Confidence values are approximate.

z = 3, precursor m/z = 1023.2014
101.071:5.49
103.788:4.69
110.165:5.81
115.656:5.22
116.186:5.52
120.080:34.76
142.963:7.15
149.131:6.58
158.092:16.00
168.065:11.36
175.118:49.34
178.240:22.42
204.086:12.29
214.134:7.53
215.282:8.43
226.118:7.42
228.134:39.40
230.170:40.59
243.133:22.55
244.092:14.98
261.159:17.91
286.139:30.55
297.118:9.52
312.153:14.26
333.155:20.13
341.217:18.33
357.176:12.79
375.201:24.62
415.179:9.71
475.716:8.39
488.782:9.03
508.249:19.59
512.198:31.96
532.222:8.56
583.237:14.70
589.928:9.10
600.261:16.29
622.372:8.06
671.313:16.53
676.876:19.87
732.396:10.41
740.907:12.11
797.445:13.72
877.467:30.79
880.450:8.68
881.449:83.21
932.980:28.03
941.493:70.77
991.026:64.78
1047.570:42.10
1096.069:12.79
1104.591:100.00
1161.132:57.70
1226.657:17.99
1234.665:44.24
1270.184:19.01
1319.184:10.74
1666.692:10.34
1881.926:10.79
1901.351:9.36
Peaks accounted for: y1 175.118, y4 508.249, y5 671.313, y7 881.449, y9++ 676.876, y10++ 740.907, y11++ 797.445, y12++ 877.467, y13++ 941.493, y14++ 991.026, y15++ 1047.570, y16++ 1104.591, y17++ 1161.132, y18++ 1234.665, y19++ 1270.184, b3 286.139, b4 415.179, b6 600.261, y1-NH3 158.092, y10-NH3++ 732.396, y13-NH3++ 932.980, y16-NH3++ 1096.069, b5-NH3 512.198, b6-NH3 583.237, internal LN 228.134, internal LE 243.133, internal EN 244.092, internal FL 261.159, internal NAF 333.155, internal LNL 341.217, internal LEN 357.176, internal FLN 375.201, Q immonium 101.071, F immonium 120.080, whole tag 230.170
Ranking:
  GDLENAFLNLVQC(cam)IQNK(tmt)PLYFADR	99%
Mods: carbamidomethylation on C13 and a TMT 6/10/11-plex tag on K17
Elemental formula: C135[13C]4H216N35[15N]O40S
Calculated monoisotopic mass: 3066.5800 Da
Error: +0.8 ppm
Share of listed intensity explained: 82%
Bond coverage: 17 of 23
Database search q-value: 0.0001
Protein's organism: Felis catus
Observed mass: 3066.582 Da
Residues the ladder does not order: G1-L3, N16-K17, P18-L19, F21-D23

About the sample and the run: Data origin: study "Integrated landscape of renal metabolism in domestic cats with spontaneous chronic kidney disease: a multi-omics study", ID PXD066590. In terms of species, the sample is from Felis catus. Experimental condition: material: kidney cortex. Proteolysis was carried out with trypsin. Spectra from Orbitrap Fusion Lumos.